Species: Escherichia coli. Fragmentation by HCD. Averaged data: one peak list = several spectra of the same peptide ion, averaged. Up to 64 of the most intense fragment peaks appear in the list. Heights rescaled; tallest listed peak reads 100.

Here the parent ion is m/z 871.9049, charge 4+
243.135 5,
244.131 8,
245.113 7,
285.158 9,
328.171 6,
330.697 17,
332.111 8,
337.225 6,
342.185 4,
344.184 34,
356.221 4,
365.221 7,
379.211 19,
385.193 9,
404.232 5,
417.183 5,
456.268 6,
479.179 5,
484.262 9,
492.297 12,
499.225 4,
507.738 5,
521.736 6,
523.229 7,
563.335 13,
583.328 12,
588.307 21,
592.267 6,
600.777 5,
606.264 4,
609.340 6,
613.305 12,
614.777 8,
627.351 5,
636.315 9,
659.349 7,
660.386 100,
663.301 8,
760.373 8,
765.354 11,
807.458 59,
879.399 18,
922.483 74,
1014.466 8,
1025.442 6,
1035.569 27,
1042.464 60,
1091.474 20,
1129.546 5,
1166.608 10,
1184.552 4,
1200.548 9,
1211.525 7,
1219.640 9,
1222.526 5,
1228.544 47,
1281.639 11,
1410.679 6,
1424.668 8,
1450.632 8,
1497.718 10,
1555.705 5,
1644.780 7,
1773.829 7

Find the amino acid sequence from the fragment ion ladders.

The precursor is at m/z 871.9049, its charge is 4+, and its neutral mass is 3483.590 Da.

Stepping through the y ions from the C-terminus, beginning from water plus a proton (19.018):
y? 379.211: +360.193 = a gap that this step does not resolve
y? 492.297: +113.086 = L/I
y? 563.335: +71.038 = A
y? 660.386: +97.051 = P
y? 807.458: +147.072 = F
y? 922.483: +115.025 = D
y? 1035.569: +113.086 = L/I
y? 1166.608: +131.039 = M
y? 1281.639: +115.031 = D
y? 1410.679: +129.040 = E
y? 1497.718: +87.039 = S
y? 1644.780: +147.062 = F
y? 1773.829: +129.049 = E
What remains between the final y ion and the whole peptide (MH+)? 1710.77 = a gap that this step does not resolve

Start at 1.007 (a proton) and follow the b series from the N-terminus:
b? 523.229: +522.222 = a gap that this step does not resolve
b? 636.315: +113.086 = L/I
b? 765.354: +129.039 = E
b? 879.399: +114.045 = N
b? 1042.464: +163.065 = Y
b? 1228.544: +186.080 = W
b? 1424.668: +196.124 = possibly P + V
b? 1555.705: +131.037 = M

From b 1555.705, y 1773.829 and the neutral mass: 156.07 = possibly G + V

That gives [gap 522.222]LENYW[gap 196.124]M[gap 156.07]EFSEDMLDFPAL[gap 360.193]; these steps do not settle the rest. Read L as L or I.

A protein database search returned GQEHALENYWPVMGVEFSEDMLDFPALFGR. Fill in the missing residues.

GQEHA accounts for the 522.222 gap (calc. 522.219).
PV accounts for the 196.124 gap (calc. 196.121).
GV accounts for the 156.07 gap (calc. 156.090).
FGR accounts for the 360.193 gap (calc. 360.191).
Calculated mass 3483.590 Da; observed 3483.590 Da.

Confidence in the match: 99%
Fragment ions:
y6: 660.386
y8: 922.483
b9: 1042.464
y7: 807.458
b10: 1228.544
y9: 1035.569
y3: 379.211
b8: 879.399
y6 2+: 330.697
y5: 563.335
int. PVMGVE: 613.305
y4: 492.297
b7: 765.354
y11: 1281.639
y13: 1497.718
y10: 1166.608
int. PVMGV: 484.262
int. PVMG: 385.193
b6: 636.315
a10: 1200.548
int. SED: 332.111
b11 2+: 663.301
a9: 1014.466
b12: 1424.668
b10 2+: 614.777
b5: 523.229
y14: 1644.780
b10-NH3: 1211.525
y15: 1773.829
y12: 1410.679
b9-NH3: 1025.442
b9 2+: 521.736
int. PVM: 328.171
int. LE: 243.135
y7 2+: 404.232
int. MGVE: 417.183
int. FSED: 479.179
b13: 1555.705
b10-NH3 2+: 606.264